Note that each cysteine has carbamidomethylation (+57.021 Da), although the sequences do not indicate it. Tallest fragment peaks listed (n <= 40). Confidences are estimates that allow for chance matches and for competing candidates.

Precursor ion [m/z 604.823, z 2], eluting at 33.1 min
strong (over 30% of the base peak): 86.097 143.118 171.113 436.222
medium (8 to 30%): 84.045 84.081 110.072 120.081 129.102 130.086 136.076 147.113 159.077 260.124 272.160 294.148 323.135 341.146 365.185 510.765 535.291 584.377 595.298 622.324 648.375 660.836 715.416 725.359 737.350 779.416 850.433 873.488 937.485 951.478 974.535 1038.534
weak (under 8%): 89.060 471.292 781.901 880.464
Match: AVTGTMLVAAM(ox)K (firm)
Modifications: oxidation on M11
Elemental formula: C51H93N13O16S2
Calculated monoisotopic mass: 1207.6305 Da
Share of listed intensity explained: 72%
Bonds covered: 10 of 11
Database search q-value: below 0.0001
From protein: Argininosuccinate synthase (argG, Q0JY61)
Position in protein: 108-119
Observed mass: 1207.631 Da
Order not fixed by the main ion series: A1-V2
Assignments:
mz,ion
84.081,imm. K-17
86.097,imm. L/I
129.102,y1-18
130.086,y1-17
143.118,a2
147.113,y1
159.077,internal TG
171.113,b2
260.124,internal TGT
272.160,b3
294.148,y2
365.185,y3
436.222,y4
471.292,y5-64
510.765,y10-18^2+
535.291,y5
584.377,y6-64
648.375,y6
715.416,y7-64
779.416,y7
873.488,y9-64
880.464,y8
937.485,y9
974.535,y10-64
1038.534,y10

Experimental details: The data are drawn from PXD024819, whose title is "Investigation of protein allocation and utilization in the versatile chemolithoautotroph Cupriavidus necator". Sample origin: Cupriavidus necator H16. Sample conditions: strain: H16 (DSM 428); genome: GCA_000009285.2; material: whole cells; setting: chemostat steady state; medium: minimal medium, ammonium limitation (fructose carbon source); dilution rate: 0.25 per hour. The protease here was trypsin. Spectra were acquired by HCD fragmentation; the instrument was Q Exactive HF.